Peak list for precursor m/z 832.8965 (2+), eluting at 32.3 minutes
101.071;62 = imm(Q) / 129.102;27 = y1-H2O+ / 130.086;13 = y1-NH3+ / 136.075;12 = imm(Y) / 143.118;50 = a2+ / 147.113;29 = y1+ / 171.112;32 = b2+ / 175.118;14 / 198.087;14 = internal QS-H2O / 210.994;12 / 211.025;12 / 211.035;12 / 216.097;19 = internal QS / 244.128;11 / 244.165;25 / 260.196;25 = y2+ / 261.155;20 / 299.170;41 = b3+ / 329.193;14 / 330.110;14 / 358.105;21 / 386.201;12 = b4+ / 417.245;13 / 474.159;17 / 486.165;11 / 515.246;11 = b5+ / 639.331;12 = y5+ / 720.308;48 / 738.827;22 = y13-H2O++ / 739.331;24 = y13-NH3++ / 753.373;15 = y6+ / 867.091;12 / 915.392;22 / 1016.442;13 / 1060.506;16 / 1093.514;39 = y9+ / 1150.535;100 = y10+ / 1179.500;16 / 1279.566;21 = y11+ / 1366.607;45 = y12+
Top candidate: GIQSEGPNENSYEIK (probable)
PTMs: none
Molecular formula: C70H109N19O28
Monoisotopic mass: 1663.7689 Da
Mass error: +5.7 ppm
Measured neutral mass: 1663.778 Da
Residues the ladder does not order: G1-I2, P7-E9, S11-E13

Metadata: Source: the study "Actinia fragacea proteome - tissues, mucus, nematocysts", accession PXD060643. The sample comes from Actinia fragacea. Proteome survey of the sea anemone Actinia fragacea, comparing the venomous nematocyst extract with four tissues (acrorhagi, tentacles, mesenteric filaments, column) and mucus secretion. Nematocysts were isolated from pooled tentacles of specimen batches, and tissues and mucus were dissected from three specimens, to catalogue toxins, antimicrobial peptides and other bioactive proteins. The sample: material: nematocysts; extract: SDT buffer protein extract, trypsin digest. Digest: trypsin. What were the spectra measured on? Q Exactive HF.